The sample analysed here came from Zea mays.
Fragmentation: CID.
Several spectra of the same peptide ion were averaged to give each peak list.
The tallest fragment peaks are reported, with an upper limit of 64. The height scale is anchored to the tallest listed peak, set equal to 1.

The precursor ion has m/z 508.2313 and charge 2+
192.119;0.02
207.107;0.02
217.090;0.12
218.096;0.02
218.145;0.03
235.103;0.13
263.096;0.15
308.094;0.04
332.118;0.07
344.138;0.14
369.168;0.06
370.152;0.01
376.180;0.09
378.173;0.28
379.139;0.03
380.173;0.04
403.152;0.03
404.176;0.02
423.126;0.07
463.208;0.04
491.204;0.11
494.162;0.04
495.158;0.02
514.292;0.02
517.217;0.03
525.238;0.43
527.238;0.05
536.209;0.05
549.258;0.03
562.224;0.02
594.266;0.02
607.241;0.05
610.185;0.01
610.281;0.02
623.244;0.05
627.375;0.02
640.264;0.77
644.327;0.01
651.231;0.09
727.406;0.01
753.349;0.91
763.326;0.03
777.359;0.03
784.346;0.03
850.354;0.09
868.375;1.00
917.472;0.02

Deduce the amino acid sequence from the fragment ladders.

Precursor m/z = 508.2313, charge = 2+, neutral mass = 1014.448 Da.

Starting from water plus a proton (19.018), the y series reads from the C-terminus:
y2 218.145: +199.127 = a gap, perhaps A + K
y 378.173: +160.028 = a gap, perhaps C + G
y 525.238: +147.065 = F
y 640.264: +115.026 = D
y 753.349: +113.085 = L/I
y 868.375: +115.026 = D
Last y ion to MH+: 147.08 = F

b-ion series, N-terminus onward, starting at 1.007 (a proton):
b2 263.096: +262.089 = a gap, perhaps D + F, or M + M
b3 376.180: +113.084 = L/I
b4 491.204: +115.024 = D

From these steps alone: FDLDF{160.028}{199.127}. L is written for L/I.

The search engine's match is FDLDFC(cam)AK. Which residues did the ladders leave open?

- C(cam): calculated 160.031, observed 160.028
- AK: calculated 199.132, observed 199.127
Total: 1014.448 Da calculated, 1014.448 Da from the precursor.

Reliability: 0.99
Fragment assignments:
| m/z | ion |
|---|---|
| 218.145 | y2 |
| 235.103 | a2 |
| 263.096 | b2 |
| 344.138 | internal DLD |
| 376.180 | b3 |
| 378.173 | y3 |
| 379.139 | internal FC(cam)A |
| 423.126 | internal DFC(cam) |
| 463.208 | a4 |
| 491.204 | b4 |
| 494.162 | internal DFC(cam)A |
| 495.158 | internal DFC(cam)A M+1 |
| 525.238 | y4 |
| 536.209 | internal LDFC(cam) |
| 623.244 | y5-NH3 |
| 640.264 | y5 |
| 753.349 | y6 |
| 850.354 | y7-H2O |
| 868.375 | y7 |